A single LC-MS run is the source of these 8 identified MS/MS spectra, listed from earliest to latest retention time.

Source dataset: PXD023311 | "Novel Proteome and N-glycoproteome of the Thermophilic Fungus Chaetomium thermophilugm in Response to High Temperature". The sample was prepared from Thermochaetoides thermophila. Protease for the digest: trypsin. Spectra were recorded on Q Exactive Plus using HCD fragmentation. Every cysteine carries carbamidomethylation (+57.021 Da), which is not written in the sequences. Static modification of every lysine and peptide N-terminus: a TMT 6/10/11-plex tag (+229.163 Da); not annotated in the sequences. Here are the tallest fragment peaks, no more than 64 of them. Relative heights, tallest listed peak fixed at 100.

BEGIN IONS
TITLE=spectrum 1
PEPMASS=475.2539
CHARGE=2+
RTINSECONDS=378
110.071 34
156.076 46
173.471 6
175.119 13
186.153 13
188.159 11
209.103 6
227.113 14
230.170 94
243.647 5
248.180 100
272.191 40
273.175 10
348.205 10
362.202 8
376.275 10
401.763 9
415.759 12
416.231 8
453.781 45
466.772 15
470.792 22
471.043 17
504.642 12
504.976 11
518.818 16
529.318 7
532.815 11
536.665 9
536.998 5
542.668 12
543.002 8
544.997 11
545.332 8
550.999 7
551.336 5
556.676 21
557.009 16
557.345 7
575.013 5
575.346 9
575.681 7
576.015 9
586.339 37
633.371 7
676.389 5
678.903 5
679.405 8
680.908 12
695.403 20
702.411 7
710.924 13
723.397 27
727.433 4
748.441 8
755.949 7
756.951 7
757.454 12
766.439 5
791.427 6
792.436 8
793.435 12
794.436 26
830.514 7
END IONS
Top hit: GELGHAH - very high
Monoisotopic mass: 948.4980 Da | Taxon: Chaetomium thermophilum
Annotation: immonium H = 110.071 | y1 = 156.076 | y2-H2O = 209.103 | y2 = 227.113 | intact tag = 230.170 | b5++ = 362.202 | b2 = 416.231 | b3 = 529.318 | b4 = 586.339 | a5 = 695.403 | b5 = 723.397 | a6 = 766.439 | b6 = 794.436

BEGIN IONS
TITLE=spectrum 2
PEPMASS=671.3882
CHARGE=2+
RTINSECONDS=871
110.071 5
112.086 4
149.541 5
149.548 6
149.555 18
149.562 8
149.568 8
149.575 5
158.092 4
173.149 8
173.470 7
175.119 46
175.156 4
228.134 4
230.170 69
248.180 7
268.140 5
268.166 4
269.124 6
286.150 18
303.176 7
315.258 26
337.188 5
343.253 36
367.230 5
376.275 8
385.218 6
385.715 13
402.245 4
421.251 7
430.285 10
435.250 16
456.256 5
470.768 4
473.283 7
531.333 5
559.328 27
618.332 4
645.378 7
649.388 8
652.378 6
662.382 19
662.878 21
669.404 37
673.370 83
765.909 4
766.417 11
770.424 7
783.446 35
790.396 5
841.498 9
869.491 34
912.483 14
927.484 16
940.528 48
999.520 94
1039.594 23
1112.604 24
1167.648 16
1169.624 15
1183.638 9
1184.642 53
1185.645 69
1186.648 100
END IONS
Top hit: ISENPVAVQR - very high
Monoisotopic mass: 1340.7615 Da | Taxon: Chaetomium thermophilum
Annotation: immonium R-NH3 = 112.086 | y1-NH3 = 158.092 | y1 = 175.119 | internal-VQ = 228.134 | intact tag = 230.170 | internal-PVA = 268.166 | y2-NH3 = 286.150 | y2 = 303.176 | a1 = 315.258 | b1 = 343.253 | y3-NH3 = 385.218 | y3 = 402.245 | b2 = 430.285 | y4-NH3 = 456.256 | y4 = 473.283 | a3 = 531.333 | b3 = 559.328 | a4 = 645.378 | y6-NH3 = 652.378 | precursor-H2O++ = 662.382 | precursor-NH3++ = 662.878 | y6 = 669.404 | b4 = 673.370 | y7-NH3 = 766.417 | b5 = 770.424 | y7 = 783.446 | a6 = 841.498 | b6 = 869.491 | y8 = 912.483 | b7 = 940.528 | y9 = 999.520 | b8 = 1039.594 | b9 = 1167.648

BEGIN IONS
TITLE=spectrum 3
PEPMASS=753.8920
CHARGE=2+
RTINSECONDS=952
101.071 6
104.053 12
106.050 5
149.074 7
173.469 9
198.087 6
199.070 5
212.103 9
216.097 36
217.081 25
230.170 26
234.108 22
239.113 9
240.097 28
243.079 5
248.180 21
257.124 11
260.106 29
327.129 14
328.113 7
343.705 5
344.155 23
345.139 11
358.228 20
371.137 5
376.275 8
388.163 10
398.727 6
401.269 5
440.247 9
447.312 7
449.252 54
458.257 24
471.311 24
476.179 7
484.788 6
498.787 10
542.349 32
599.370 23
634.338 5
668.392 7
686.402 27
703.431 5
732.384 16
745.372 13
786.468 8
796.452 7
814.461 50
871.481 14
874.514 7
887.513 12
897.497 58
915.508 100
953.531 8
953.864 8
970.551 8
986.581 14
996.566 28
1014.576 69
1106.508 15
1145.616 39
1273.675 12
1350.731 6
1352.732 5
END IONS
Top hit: QIAGSQTVMQQS - very high
Monoisotopic mass: 1505.7711 Da | Taxon: Chaetomium thermophilum
Annotation: immonium Q = 101.071 | immonium M = 104.053 | y1 = 106.050 | y2-H2O = 216.097 | y2-NH3 = 217.081 | intact tag = 230.170 | y2 = 234.108 | internal-QQ = 257.124 | internal-MQ = 260.106 | y3-H2O = 344.155 | y3-NH3 = 345.139 | b1 = 358.228 | internal-MQQ = 388.163 | b2 = 471.311 | y4-NH3 = 476.179 | b3 = 542.349 | b4 = 599.370 | b5-H2O = 668.392 | b5 = 686.402 | precursor-NH3++ = 745.372 | a6 = 786.468 | b6-H2O = 796.452 | b6 = 814.461 | a7 = 887.513 | b7-H2O = 897.497 | b7 = 915.508 | a8 = 986.581 | b8-H2O = 996.566 | b8 = 1014.576 | b9 = 1145.616 | b10 = 1273.675

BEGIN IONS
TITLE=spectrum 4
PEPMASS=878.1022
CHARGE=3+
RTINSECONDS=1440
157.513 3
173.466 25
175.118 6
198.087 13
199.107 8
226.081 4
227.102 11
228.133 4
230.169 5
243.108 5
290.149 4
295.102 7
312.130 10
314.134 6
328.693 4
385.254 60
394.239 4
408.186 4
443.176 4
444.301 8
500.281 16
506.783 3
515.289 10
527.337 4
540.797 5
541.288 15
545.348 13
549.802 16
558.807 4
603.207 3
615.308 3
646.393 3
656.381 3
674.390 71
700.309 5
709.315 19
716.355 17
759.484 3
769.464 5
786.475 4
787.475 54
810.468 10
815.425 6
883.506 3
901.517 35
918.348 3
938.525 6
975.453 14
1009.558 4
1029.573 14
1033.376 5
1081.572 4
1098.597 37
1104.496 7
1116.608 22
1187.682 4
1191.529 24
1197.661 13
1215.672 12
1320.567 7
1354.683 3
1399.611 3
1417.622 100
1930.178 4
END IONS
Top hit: TLTELNQSVPESECVTDDPIR - very high
Monoisotopic mass: 2631.2901 Da | Taxon: Chaetomium thermophilum
Annotation: y1 = 175.118 | internal-PE-CO = 199.107 | internal-PE = 227.102 | internal-LN = 228.133 | intact tag = 230.169 | internal-NQ = 243.108 | internal-PES = 314.134 | y3 = 385.254 | internal-PESE = 443.176 | b2 = 444.301 | y4 = 500.281 | b3-H2O = 527.337 | b3 = 545.348 | internal-PESEC = 603.207 | y5 = 615.308 | a4 = 646.393 | b4-H2O = 656.381 | b4 = 674.390 | y12-H2O++ = 700.309 | y12++ = 709.315 | y6 = 716.355 | a5 = 759.484 | b5-H2O = 769.464 | b5 = 787.475 | y7 = 815.425 | b6-H2O = 883.506 | b6 = 901.517 | y8 = 975.453 | b7 = 1029.573 | b8-H2O = 1098.597 | y9 = 1104.496 | b8 = 1116.608 | a9 = 1187.682 | y10 = 1191.529 | b9-H2O = 1197.661 | b9 = 1215.672 | y11 = 1320.567 | y12-H2O = 1399.611 | y12 = 1417.622

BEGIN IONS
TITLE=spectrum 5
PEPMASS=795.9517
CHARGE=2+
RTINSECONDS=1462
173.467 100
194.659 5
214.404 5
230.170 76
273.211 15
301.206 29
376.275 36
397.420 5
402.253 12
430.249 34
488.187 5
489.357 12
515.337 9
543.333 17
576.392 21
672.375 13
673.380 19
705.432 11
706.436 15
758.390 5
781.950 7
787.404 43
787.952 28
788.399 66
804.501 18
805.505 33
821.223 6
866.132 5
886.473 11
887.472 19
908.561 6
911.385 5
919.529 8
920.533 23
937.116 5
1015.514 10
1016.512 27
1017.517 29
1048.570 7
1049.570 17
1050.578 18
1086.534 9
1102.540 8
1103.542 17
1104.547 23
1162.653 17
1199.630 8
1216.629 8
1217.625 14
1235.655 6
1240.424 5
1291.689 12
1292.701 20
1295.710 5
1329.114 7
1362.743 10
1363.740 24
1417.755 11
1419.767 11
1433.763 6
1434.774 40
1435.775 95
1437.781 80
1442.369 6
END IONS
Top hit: AELEDVESLK - very high
Monoisotopic mass: 1589.8918 Da | Taxon: Chaetomium thermophilum
Annotation: intact tag = 230.170 | a1 = 273.211 | b1 = 301.206 | y1 = 376.275 | a2 = 402.253 | b2 = 430.249 | y2 = 489.357 | a3 = 515.337 | b3 = 543.333 | y3 = 576.392 | b4 = 672.375 | y4 = 705.432 | b5 = 787.404 | y5 = 804.501 | b6 = 886.473 | y6 = 919.529 | b7 = 1015.514 | y7 = 1048.570 | b8 = 1102.540

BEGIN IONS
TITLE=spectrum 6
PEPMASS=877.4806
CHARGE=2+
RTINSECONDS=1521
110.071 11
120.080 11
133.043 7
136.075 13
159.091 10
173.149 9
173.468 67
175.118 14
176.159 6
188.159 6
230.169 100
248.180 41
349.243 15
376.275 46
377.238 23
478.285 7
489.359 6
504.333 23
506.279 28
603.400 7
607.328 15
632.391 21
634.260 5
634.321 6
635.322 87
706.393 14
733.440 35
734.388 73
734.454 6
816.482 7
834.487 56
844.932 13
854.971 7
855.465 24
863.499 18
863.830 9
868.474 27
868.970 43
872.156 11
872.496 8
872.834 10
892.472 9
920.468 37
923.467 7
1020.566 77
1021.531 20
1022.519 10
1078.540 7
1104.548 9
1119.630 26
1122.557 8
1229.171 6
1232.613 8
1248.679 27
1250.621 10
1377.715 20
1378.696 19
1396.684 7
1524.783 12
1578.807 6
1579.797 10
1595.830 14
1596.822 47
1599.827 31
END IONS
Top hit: FEEVWTTQQK - very high
Monoisotopic mass: 1752.9452 Da | Taxon: Chaetomium thermophilum
Annotation: immonium F = 120.080 | immonium W = 159.091 | intact tag = 230.169 | a1 = 349.243 | y1 = 376.275 | b1 = 377.238 | a2 = 478.285 | y2 = 504.333 | b2 = 506.279 | a3 = 607.328 | y3 = 632.391 | b3 = 635.322 | a4 = 706.393 | y4 = 733.440 | b4 = 734.388 | y5-H2O = 816.482 | y5 = 834.487 | precursor-H2O++ = 868.474 | precursor-NH3++ = 868.970 | a5 = 892.472 | b5 = 920.468 | y6 = 1020.566 | b7-H2O = 1104.548 | y7 = 1119.630 | b7 = 1122.557 | b8-H2O = 1232.613 | y8 = 1248.679 | b8 = 1250.621 | y9 = 1377.715

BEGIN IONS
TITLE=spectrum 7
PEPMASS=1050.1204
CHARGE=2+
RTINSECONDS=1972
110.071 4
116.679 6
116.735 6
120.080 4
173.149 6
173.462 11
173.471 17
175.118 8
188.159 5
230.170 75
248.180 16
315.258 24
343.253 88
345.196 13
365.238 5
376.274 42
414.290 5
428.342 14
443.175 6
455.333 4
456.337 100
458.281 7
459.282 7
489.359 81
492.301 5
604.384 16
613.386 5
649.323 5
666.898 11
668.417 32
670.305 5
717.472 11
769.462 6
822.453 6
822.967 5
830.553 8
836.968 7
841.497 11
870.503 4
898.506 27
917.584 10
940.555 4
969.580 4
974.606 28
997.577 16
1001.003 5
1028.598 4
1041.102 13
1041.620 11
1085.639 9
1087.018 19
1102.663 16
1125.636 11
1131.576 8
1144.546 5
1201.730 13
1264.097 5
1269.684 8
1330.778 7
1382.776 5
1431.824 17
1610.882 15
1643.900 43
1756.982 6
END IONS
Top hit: LLPDTEVQGSLLDLK - very high
Monoisotopic mass: 2098.2291 Da | Taxon: Chaetomium thermophilum
Annotation: intact tag = 230.170 | a1 = 315.258 | b1 = 343.253 | y1 = 376.274 | a2 = 428.342 | internal-PDTE = 443.175 | b2 = 456.337 | y2 = 489.359 | y3 = 604.384 | b4 = 668.417 | internal-PDTEVQ = 670.305 | y4 = 717.472 | b5 = 769.462 | y13++ = 822.453 | y5 = 830.553 | b6 = 898.506 | y6 = 917.584 | a7 = 969.580 | y7 = 974.606 | b7 = 997.577 | y8-NH3 = 1085.639 | y8 = 1102.663 | b8 = 1125.636 | y9 = 1201.730 | b10 = 1269.684 | y10 = 1330.778 | b11 = 1382.776 | y11 = 1431.824 | b13 = 1610.882 | y13 = 1643.900 | y14 = 1756.982

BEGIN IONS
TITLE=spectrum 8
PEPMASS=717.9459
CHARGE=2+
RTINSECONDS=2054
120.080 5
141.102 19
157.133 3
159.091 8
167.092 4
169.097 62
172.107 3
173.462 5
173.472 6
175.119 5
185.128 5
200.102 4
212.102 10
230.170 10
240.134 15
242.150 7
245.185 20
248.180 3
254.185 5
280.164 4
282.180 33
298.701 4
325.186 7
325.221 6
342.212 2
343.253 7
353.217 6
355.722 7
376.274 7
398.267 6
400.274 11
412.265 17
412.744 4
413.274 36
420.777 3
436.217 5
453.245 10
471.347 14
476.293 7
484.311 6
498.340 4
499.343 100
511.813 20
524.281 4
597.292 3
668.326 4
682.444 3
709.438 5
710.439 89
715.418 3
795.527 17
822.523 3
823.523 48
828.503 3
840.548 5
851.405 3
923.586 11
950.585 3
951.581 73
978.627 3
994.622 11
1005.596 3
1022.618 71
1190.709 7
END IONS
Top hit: IGVPNIQAPALL - very high
Monoisotopic mass: 1433.8809 Da | Taxon: Chaetomium thermophilum
Annotation: internal-AP-CO = 141.102 | internal-AL-CO = 157.133 | internal-AP = 169.097 | internal-QA-CO = 172.107 | internal-AL = 185.128 | internal-QA = 200.102 | internal-PN = 212.102 | intact tag = 230.170 | internal-APA = 240.134 | internal-IQ = 242.150 | y2 = 245.185 | internal-PAL = 282.180 | internal-PNI = 325.186 | b1 = 343.253 | internal-APAL = 353.217 | b2 = 400.274 | y4 = 413.274 | internal-PNIQ = 453.245 | a3 = 471.347 | y5 = 484.311 | b3 = 499.343 | internal-PNIQA = 524.281 | a5 = 682.444 | precursor-NH3++ = 709.438 | b5 = 710.439 | a6 = 795.527 | b6 = 823.523 | a7 = 923.586 | b7 = 951.581 | a8 = 994.622 | b8-NH3 = 1005.596 | b8 = 1022.618 | b10 = 1190.709